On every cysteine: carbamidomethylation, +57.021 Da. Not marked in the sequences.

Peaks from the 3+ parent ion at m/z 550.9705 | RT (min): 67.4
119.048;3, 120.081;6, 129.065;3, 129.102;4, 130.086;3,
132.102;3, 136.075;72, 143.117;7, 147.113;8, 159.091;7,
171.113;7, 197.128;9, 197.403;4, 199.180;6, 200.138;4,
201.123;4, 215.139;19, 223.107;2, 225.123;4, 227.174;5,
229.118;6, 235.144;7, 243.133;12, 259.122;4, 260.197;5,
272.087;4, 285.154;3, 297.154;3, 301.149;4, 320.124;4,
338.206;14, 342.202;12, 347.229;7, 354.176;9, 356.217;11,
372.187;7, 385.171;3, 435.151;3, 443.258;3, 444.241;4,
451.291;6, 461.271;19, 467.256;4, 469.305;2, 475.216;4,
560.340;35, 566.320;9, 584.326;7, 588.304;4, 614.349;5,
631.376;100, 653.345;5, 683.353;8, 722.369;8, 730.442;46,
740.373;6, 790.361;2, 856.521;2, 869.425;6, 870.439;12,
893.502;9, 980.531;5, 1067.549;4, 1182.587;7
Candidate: EIILDSSYVAVNSIK
Confidence in the match: 0.99
Modified residues: none | Formula: C74H123N17O25 | Theoretical neutral mass: 1649.8876 Da | Precursor mass error: +1.3 ppm | Explained intensity: 79% | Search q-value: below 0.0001 | Measured neutral mass: 1649.890 Da | Residues whose order the peaks leave open: E1-I2
Peak identities:
147.11,y1+
260.20,y2+
347.23,y3+
461.27,y4+
560.34,y5+
631.38,y6+
730.44,y7+
893.50,y8+
980.53,y9+
1182.59,y11+
243.13,b2+
356.22,b3+
469.31,b4+
584.33,b5+
129.10,y1-H2O+
130.09,y1-NH3+
443.26,y4-H2O+
444.24,y4-NH3+
614.35,y6-NH3+
225.12,b2-H2O+
338.21,b3-H2O+
451.29,b4-H2O+
566.32,b5-H2O+
653.35,b6-H2O+
740.37,b7-H2O+
215.14,a2+
143.12,VA-CO internal
171.11,VA internal
199.18,II-CO internal
201.12,SI internal
227.17,II internal
229.12,LD internal
285.15,AVN internal
301.15,VNS internal
342.20,ILD internal
372.19,AVNS internal
136.08,immonium Y

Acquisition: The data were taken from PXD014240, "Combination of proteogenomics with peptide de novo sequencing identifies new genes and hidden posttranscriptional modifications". Sample organism: Sordaria macrospora. Sample details: strain: R19027 (wild type); genotype: wild type; genome: PRJNA391581; material: mycelium; time: 7 days; medium: BMM liquid medium; method: trypsin digestion, pH 8. Digestion of the proteins employed trypsin.